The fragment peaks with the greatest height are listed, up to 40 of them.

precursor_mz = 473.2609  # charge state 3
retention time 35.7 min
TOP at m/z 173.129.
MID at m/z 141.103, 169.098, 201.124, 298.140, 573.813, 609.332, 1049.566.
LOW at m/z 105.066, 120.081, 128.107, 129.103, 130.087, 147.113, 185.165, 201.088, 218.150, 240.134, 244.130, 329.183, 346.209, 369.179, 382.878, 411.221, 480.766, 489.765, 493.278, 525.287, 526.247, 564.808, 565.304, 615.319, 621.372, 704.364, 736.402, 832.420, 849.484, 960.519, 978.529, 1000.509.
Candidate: SIAPAELDKFQAK (99%)
Mods: none
Mass error: -0.3 ppm
Matched intensity: 93%
Bond coverage: 11 of 12
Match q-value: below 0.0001
Order taken from the database: S1-I2
Fragment annotation: 147.113 y1, 218.150 y2, 346.209 y3, 493.278 y4, 621.372 y5, 736.402 y6, 849.484 y7, 978.529 y8, 489.765 y8 2+, 1049.566 y9, 525.287 y9 2+, 573.813 y10 2+, 382.878 y10 3+, 609.332 y11 2+, 201.124 b2, 129.103 y1-H2O, 130.087 y1-NH3, 329.183 y3-NH3, 960.519 y8-H2O, 480.766 y8-H2O 2+, 564.808 y10-H2O 2+, 565.304 y10-NH3 2+, 173.129 a2, 141.103 internal AP-CO, 169.098 internal AP, 201.088 internal AE, 240.134 internal APA, 244.130 internal DK, 298.140 internal PAE, 369.179 internal APAE, 120.081 Imm-F

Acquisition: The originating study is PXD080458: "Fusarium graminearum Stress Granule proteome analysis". Taxon: Fusarium graminearum. Recorded for this sample: extract: stress granule-enriched fraction. Protein digestion was performed with trypsin. MS used: Q Exactive.